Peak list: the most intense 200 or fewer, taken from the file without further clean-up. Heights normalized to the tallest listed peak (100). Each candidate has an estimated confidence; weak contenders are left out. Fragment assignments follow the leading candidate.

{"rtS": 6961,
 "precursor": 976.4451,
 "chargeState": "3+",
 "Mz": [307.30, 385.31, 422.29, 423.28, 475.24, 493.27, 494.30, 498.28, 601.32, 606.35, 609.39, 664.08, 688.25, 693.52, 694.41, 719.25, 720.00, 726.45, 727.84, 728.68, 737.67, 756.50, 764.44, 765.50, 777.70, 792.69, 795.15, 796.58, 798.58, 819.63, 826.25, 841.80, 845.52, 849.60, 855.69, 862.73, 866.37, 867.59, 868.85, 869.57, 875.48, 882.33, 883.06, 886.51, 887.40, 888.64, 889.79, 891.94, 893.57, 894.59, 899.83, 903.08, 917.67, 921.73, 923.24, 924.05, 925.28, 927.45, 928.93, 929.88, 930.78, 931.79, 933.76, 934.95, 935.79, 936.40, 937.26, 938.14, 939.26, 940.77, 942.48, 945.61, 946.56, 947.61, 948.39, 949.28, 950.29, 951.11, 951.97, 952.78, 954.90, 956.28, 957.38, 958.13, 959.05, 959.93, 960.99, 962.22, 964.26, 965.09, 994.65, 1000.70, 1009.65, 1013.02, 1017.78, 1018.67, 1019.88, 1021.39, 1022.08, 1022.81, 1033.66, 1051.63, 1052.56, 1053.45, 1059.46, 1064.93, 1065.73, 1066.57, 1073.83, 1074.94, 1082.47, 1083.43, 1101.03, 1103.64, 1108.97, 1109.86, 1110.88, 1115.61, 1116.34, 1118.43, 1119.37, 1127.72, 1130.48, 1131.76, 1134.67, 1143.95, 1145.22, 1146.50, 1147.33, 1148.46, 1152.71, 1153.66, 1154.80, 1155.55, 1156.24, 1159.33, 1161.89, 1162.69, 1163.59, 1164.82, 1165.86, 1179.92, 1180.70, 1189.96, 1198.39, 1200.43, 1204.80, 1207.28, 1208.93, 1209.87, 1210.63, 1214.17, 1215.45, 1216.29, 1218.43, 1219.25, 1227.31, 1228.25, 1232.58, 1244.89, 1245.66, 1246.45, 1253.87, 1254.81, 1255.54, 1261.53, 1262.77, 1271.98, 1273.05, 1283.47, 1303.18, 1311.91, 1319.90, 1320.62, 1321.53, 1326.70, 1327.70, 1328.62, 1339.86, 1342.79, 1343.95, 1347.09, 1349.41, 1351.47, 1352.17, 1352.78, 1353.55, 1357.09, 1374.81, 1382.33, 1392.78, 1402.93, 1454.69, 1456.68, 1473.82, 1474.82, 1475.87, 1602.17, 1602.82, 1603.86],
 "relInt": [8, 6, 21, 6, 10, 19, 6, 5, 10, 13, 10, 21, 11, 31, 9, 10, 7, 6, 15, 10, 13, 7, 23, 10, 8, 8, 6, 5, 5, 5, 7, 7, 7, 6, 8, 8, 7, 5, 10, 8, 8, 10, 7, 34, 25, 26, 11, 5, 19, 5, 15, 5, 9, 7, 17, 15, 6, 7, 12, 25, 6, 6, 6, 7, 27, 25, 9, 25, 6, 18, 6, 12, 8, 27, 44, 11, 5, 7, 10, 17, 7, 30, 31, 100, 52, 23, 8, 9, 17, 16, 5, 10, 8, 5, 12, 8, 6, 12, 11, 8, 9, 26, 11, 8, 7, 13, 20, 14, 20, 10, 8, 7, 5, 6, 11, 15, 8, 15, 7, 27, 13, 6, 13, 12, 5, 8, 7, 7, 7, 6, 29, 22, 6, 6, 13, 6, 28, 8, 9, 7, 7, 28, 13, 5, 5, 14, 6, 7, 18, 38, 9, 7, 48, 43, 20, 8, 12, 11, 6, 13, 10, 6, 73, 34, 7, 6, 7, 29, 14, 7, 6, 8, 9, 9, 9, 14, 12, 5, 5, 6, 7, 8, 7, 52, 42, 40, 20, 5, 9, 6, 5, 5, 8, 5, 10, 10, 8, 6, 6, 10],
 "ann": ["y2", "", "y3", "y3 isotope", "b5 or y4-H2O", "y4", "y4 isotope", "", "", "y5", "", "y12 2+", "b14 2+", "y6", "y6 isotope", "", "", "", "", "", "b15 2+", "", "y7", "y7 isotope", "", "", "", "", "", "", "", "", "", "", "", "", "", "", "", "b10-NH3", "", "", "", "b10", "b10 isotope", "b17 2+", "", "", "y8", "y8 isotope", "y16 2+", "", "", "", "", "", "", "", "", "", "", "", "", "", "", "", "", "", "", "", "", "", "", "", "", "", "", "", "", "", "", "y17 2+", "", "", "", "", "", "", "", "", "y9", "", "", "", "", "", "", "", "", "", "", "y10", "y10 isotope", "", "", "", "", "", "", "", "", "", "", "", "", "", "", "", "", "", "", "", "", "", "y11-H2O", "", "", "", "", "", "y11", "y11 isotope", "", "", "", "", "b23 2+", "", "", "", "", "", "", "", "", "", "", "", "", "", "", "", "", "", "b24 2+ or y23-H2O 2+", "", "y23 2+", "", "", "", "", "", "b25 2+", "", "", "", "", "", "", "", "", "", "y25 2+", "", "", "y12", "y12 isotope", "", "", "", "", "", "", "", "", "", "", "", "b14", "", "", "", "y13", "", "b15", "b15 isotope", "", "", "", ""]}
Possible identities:
1) AAFGQGSGPIMLDEVQC[+71.0371]TGTEASLADC[+57.0215]K	probable
Calculated monoisotopic mass: 2926.3147 Da; Precursor mass error: -0.4 ppm; Matched intensity: 25%; Backbone bonds with an ion: 18 of 27; Source protein: Galectin-3-binding protein (LGALS3BP, Q08380); Residues: 77-104; Protein's organism: Homo sapiens; Neutral mass: 2926.313 Da; Residues whose order the peaks leave open: A1-F3, G4-Q5, G6-I10, D13-E14, C27-K28

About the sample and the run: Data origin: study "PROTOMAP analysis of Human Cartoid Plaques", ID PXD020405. The biological material was derived from Homo sapiens. Recorded for this sample: material: carotid atherosclerotic plaque tissue; clinical group: carotid atherosclerosis; method: SDS-PAGE in-gel tryptic digest, label-free LC-MS/MS; fraction: gel band 8. Enzymatic digestion was performed using trypsin. Fragmentation technique: CID. Low-resolution MS/MS; allow 0.5 m/z on fragment masses.